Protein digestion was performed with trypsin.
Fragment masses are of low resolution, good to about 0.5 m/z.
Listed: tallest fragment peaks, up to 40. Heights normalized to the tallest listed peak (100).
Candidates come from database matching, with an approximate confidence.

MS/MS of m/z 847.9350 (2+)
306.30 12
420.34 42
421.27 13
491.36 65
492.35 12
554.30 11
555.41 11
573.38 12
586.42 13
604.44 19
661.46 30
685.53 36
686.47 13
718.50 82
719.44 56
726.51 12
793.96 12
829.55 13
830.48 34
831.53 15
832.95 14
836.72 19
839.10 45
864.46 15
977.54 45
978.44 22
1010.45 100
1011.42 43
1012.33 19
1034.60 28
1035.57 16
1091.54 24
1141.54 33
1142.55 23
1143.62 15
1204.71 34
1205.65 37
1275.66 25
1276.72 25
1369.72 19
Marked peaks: 306.30 y2 +MR; 420.34 y3 +N; 491.36 y4 +A; 604.44 y5 +I; 661.46 y6 +G; 718.50 y7 +G; 1010.45 y9 +YE; 1141.54 y10 +M; 1369.72 y12 +DL; 554.30 b5; 977.54 b8 +MYE; 1034.60 b9 +G; 1091.54 b10 +G; 1204.71 b11 +I; 1275.66 b12 +A; 586.42 y5-H2O; 829.55 y8-H2O; 685.53 b6 or y12(2+); 830.48 y8-NH3 or b7-H2O; 839.10 parent-H2O(2+); 421.27 y3 13C; 492.35 y4 13C; 978.44 b8 13C; 1011.42 y9 13C; 1035.57 b9 13C; 1142.55 y10 13C; 1276.72 b12 13C
Peptide: LIVDLMYEGGIANMR
Match confidence: 0.99
Modified residues: none
Calculated monoisotopic mass: 1693.8531 Da
Bonds covered: 9 of 14
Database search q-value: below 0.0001
Order not fixed by the main ion series: L1-V3, D4-L5, Y7-E8, M14-R15